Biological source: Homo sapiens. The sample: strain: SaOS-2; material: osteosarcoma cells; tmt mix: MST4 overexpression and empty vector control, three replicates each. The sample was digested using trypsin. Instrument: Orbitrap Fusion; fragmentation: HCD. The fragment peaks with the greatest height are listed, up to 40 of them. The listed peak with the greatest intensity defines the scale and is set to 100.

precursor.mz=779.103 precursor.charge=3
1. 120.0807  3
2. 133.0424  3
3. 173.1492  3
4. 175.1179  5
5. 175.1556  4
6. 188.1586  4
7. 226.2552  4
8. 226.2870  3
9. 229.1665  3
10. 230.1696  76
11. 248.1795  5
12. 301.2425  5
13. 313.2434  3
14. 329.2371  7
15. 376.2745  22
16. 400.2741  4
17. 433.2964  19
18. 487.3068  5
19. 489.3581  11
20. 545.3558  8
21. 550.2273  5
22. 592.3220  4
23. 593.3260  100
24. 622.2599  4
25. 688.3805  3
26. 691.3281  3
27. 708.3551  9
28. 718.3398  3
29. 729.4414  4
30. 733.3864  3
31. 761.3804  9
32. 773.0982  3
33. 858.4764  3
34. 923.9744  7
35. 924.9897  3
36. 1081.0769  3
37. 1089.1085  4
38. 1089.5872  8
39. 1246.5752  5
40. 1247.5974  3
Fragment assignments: 230.1696 is intact tag, 301.2425 is a1, 329.2371 is b1, 376.2745 is y1, 400.2741 is b2, 487.3068 is b3, 489.3581 is y2, 545.3558 is y5++, 729.4414 is b5, 773.0982 is precursor-H2O+++, 858.4764 is b6, 923.9744 is b13++, 924.9897 is y12++
Top candidate: (tmt)-VASLEESEGN(deam)K(tmt)QDLK(tmt)
Assignment confidence: 95%
PTMs: a TMT 6/10/11-plex tag on the N-terminus, deamidation on N10, a TMT 6/10/11-plex tag on K11 and a TMT 6/10/11-plex tag on K15
Monoisotopic mass: 2334.2887 Da
Explained intensity: 41%
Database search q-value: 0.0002
From protein: Cytoskeleton-associated protein 4 (CKAP4, Q07065)